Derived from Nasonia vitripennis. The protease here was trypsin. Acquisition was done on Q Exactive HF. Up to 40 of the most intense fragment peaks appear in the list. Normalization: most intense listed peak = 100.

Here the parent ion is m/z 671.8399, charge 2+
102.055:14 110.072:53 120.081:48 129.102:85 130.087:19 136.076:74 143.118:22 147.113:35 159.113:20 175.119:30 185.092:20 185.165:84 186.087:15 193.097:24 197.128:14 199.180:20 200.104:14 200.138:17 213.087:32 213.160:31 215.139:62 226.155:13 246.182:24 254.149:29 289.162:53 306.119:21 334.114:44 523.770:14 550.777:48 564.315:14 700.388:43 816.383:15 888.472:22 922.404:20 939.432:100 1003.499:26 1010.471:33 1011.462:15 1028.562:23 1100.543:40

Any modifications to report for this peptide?
None.

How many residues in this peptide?
12 residues.

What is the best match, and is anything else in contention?
EIPDSTPLEDVK
Probability correct: 0.99

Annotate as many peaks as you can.
a(1) 102.055
y(1)-H2O 129.102
y(1)-NH3 130.087
y(1) 147.113
a(2) 215.139
y(2) 246.182
y(10)^2+ 550.777
y(6) 700.388
y(8) 888.472
y(9) 1003.499
y(10) 1100.543